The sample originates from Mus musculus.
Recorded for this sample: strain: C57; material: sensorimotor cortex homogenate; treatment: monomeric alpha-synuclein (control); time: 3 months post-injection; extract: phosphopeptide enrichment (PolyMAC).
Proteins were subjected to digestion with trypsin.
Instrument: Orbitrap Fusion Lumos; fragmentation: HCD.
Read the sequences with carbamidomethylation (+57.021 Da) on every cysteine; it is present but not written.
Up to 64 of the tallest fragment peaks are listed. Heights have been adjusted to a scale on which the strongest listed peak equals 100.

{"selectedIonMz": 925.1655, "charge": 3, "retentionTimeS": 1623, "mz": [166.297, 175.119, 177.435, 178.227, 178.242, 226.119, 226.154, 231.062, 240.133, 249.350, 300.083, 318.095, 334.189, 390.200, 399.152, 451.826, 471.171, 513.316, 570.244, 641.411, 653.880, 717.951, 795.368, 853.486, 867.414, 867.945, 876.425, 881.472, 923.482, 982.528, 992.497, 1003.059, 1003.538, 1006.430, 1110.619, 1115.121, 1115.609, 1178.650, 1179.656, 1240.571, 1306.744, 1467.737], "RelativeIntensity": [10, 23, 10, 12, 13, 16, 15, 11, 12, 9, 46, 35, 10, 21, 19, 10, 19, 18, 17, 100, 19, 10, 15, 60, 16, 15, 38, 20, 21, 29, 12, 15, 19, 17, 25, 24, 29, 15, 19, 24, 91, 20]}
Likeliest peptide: DDSVKPKPEEDVKPVKEPDIRPQK, 90%
Mods: none | Elemental formula: C121H201N33O41 | Explained intensity: 58% | Bonds covered: 9 of 23 | From protein: BRO1 domain-containing protein BROX (Brox, Q8K2Q7) | Position in protein: 381-404 | Taxon: Mus musculus | Measured neutral mass: 2772.475 Da
Ions assigned: 641.41: y5, 853.49: y7, 982.53: y8, 1110.62: y9, 1306.74: y11, 653.88: y11(2+), 1115.12: y19(2+), 231.06: b2, 318.10: b3, 1240.57: b11, 1467.74: b13, 300.08: b3-H2O, 399.15: b4-H2O, 226.12: internal PQ, 226.15: internal KP, 471.17: internal PEED, 570.24: internal PEEDV